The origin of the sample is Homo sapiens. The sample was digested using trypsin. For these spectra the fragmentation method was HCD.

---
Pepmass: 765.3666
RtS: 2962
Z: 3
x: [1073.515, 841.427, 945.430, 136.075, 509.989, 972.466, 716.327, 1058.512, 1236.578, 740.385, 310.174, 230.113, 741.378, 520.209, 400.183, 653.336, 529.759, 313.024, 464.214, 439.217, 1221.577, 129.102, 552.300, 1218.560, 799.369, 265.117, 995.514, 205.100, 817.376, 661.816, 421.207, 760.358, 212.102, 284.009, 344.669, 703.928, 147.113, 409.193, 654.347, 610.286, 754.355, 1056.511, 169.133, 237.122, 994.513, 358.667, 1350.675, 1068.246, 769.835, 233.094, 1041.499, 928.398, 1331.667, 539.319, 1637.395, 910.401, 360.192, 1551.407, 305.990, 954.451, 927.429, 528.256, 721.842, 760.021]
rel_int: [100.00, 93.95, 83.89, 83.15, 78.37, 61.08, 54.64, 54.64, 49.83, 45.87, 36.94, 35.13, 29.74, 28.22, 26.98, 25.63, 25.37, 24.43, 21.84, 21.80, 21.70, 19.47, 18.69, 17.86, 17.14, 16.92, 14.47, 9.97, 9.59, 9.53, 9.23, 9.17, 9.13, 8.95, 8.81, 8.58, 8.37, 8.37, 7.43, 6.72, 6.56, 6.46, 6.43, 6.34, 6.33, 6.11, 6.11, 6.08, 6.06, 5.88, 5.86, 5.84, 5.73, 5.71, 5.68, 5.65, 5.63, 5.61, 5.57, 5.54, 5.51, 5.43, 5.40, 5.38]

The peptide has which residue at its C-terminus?
K, lysine.

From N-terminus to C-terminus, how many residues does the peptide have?
Residue count: 19.

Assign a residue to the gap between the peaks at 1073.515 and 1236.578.
The step is 163.063; tyrosine (Y) has residue mass 163.063 and matches it.

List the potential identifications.
KEM[Oxidation]DPVTQLYTMTSTLEYK (almost certain, 99%)

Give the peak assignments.
m/z 147.113: y(1)
m/z 310.174: y(2)
m/z 439.217: y(3)
m/z 552.300: y(4)
m/z 740.385: y(6)
m/z 841.427: y(7)
m/z 972.466: y(8)
m/z 1073.515: y(9)
m/z 1236.578: y(10)
m/z 520.209: b(4)
m/z 716.327: b(6)
m/z 358.667: b(6) 2+
m/z 817.376: b(7)
m/z 409.193: b(7) 2+
m/z 945.430: b(8)
m/z 1058.512: b(9)
m/z 529.759: b(9) 2+
m/z 1221.577: b(10)
m/z 661.816: b(11) 2+
m/z 129.102: y(1)-H2O
m/z 421.207: y(3)-H2O
m/z 954.451: y(8)-H2O
m/z 528.256: y(9)-H2O 2+
m/z 1218.560: y(10)-H2O
m/z 610.286: y(10)-NH3 2+
m/z 799.369: b(7)-H2O
m/z 400.183: b(7)-H2O 2+
m/z 927.429: b(8)-H2O
m/z 928.398: b(8)-NH3
m/z 464.214: b(8)-H2O 2+
m/z 994.513: b(9)-CH4SO
m/z 1041.499: b(9)-NH3
m/z 205.100: internal-TM-CO
m/z 212.102: internal-TQ-H2O
m/z 230.113: internal-TQ
m/z 233.094: internal-TM
m/z 237.122: internal-YT-CO
m/z 265.117: internal-YT
m/z 539.319: internal-PVTQL
m/z 136.075: Imm-Y

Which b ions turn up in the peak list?
b4, b6, b7, b8, b9, b10 and b11.

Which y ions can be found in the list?
y1, y2, y3, y4, y6, y7, y8, y9 and y10.

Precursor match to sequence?
The mass error is -3.4 ppm, as the calculated m/z is 765.3692.

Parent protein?
CD166 antigen (ALCAM, Q13740), residues 190 to 208.